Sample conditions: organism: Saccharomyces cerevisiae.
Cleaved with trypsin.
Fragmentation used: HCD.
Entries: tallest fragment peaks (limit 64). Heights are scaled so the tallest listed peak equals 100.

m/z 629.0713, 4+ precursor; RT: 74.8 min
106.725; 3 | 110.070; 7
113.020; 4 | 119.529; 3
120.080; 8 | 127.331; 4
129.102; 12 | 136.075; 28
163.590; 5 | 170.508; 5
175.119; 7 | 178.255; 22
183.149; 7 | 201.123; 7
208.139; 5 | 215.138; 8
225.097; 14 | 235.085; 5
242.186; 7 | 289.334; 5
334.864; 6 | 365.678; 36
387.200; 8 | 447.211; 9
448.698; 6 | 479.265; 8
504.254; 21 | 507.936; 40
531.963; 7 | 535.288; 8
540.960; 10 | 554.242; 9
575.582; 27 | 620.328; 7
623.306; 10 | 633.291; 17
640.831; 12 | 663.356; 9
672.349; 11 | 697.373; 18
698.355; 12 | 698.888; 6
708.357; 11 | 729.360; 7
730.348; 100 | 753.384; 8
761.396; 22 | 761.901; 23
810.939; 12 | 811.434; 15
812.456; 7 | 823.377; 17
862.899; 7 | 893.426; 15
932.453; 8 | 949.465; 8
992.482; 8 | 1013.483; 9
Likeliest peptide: SHGLSPNLLHSHIQVYPEGSGQR [fairly high]
PTMs: none; Molecular formula: C109H169N35O34; Monoisotopic mass: 2512.2571 Da; Cleavages seen: 10 of 22; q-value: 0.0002
Annotation: 110.070 (immonium H) | 136.075 (immonium Y) | 175.119 (y1) | 201.123 (int. LS) | 225.097 (b2) | 365.678 (y7++) | 447.211 (y8++) | 504.254 (y5) | 507.936 (b14+++) | 540.960 (b15+++) | 633.291 (y6) | 640.831 (b12++) | 697.373 (b13++) | 729.360 (y13++) | 730.348 (y7) | 761.396 (b14++) | 761.901 (b14++ isotope) | 810.939 (b15++) | 811.434 (b15++ isotope) | 992.482 (y9)